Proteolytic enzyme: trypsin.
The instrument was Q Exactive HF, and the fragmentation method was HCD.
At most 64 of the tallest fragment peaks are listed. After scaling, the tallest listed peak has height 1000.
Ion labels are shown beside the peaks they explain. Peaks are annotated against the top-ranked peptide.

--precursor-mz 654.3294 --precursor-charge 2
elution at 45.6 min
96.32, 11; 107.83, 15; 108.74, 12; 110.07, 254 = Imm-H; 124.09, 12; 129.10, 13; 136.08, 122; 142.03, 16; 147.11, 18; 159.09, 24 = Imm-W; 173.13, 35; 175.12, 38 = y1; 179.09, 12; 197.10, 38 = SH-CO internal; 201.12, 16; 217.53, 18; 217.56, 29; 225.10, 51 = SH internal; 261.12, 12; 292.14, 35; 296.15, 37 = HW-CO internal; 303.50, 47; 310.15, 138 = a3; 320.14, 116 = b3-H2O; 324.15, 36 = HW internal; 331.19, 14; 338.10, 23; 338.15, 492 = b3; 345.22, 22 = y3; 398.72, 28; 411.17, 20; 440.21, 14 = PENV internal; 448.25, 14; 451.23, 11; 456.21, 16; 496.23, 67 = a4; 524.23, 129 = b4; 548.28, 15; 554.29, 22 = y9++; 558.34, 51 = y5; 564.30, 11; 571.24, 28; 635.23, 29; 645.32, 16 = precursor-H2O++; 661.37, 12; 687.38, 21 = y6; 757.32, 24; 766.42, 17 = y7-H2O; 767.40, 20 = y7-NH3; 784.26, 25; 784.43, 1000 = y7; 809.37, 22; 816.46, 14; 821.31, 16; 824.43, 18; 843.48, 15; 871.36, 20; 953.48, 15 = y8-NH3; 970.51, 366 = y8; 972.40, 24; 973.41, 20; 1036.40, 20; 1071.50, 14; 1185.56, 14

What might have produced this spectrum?
* [Acetyl]-ASHWPENVGIR (99%)

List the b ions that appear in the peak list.
b3 and b4.

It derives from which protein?
Hydroxymethylglutaryl-CoA synthase (Hmgs, Q7K4Q9), residues 2 to 12.

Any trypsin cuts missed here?
No missed cleavages.

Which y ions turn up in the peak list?
y1, y3, y5, y6, y7, y8 and y9.